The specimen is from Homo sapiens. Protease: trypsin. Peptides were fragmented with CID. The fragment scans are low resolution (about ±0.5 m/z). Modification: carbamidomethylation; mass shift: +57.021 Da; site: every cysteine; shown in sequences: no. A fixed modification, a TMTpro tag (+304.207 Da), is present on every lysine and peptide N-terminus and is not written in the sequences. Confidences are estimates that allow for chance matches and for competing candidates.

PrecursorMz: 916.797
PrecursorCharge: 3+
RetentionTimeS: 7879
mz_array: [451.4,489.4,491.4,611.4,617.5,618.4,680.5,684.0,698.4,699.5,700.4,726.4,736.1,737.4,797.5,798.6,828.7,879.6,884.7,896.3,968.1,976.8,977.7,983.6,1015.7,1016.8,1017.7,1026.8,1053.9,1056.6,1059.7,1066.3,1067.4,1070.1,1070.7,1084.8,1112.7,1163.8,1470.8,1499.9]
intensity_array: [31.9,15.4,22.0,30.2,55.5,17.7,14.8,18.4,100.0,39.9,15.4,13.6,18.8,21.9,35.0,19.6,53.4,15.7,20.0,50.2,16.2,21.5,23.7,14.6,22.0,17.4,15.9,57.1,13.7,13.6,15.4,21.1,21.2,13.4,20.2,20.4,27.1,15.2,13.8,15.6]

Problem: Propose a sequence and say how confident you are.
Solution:
  ALQPDWFQCLSDGEVSCK - 99%

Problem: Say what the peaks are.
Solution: 451.4: y1; 611.4: y2; 698.4: y3; 797.5: y4; 983.6: y6; 489.4: b2; 617.5: b3; 1015.7: b6; 976.8: b14 2+; 680.5: y3-H2O; 618.4: b3 isotope; 699.5: y3 isotope; 798.6: y4 isotope; 1016.8: b6 isotope

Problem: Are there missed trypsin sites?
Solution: Zero.